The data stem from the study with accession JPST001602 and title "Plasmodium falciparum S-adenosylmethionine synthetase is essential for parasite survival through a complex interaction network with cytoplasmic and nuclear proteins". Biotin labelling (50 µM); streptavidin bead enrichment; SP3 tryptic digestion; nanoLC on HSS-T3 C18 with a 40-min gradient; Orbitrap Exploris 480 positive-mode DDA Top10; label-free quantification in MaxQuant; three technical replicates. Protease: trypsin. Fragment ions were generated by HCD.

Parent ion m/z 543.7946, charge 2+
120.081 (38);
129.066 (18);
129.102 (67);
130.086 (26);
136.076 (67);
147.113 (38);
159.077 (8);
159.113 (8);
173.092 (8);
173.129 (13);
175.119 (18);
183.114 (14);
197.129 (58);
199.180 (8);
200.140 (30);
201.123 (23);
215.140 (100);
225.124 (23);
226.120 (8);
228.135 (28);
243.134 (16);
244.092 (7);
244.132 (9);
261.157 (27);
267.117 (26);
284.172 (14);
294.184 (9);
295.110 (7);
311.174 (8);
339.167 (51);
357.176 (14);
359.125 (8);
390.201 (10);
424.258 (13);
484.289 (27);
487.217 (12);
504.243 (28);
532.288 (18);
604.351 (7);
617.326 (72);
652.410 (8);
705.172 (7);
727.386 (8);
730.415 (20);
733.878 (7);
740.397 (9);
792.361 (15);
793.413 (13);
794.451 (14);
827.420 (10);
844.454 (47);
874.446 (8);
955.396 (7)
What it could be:
#1 EINILNENK [high, 99%]
Formula: C46H79N13O17 | Precursor error: +2.7 ppm | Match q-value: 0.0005 | Measured neutral mass: 1085.575 Da | Order not shown by the fragments: E1-I2
Explained peaks: a2 215.14, y5 617.33, y1-H2O 129.10, b3-H2O 339.17, y7 844.45, y1 147.11, internal IN-CO 200.14, y4 504.24, internal IN 228.14, y2 261.16, y1-NH3 130.09, b2-H2O 225.12, y6 730.42, b2 243.13, b3 357.18, y4-NH3 487.22, y3 390.20, y7-NH3 827.42, y2-NH3 244.13, internal NE 244.09